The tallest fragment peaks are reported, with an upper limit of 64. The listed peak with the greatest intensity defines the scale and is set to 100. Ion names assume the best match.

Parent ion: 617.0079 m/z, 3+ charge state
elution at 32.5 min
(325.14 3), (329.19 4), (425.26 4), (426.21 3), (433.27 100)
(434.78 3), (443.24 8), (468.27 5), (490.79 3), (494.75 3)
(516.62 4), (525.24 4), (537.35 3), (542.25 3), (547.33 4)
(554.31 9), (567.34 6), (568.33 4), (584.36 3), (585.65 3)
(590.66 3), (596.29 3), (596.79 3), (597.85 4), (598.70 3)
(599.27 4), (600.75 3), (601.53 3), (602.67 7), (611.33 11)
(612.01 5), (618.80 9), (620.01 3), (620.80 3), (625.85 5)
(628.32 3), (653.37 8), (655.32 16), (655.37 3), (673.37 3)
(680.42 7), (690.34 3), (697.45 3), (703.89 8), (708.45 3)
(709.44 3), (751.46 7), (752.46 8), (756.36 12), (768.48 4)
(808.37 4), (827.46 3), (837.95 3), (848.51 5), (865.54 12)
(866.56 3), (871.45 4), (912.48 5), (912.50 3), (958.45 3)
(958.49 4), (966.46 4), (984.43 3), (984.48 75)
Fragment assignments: 329.19: y3, 426.21: b4-NH3, 433.27: y8++, 443.24: b4, 468.27: y4-NH3, 490.79: y9++, 542.25: internal PDTLD, 547.33: y10++, 567.34: y5-NH3, 584.36: y5, 597.85: y11++, 611.33: prec-NH3+++, 655.32: b6, 655.37: y12++, 680.42: y6-NH3, 697.45: y6, 703.89: y13++, 751.46: y7-NH3, 756.36: b7, 768.48: y7, 837.95: b16++, 848.51: y8-NH3, 865.54: y8, 966.46: b9-H2O, 984.48: b9
Peptide: ATNRPDTLDPALVRPGR (confident, 99%)
PTMs: none; Elemental formula: C78H133N27O25; Mass error: +2.9 ppm; Intensity explained: 67%; Backbone bonds with an ion: 11 of 16; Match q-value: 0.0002; Residues whose order the peaks leave open: A1-R4, V13-R14, P15-G16

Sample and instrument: Sampled organism(s): Adineta vaga. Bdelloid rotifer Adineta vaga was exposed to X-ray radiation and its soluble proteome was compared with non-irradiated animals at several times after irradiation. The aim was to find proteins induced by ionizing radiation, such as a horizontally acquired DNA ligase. Experimental condition: material: whole animal soluble protein extract. The protein sample was treated with trypsin for digestion. Instrument used: timsTOF Pro.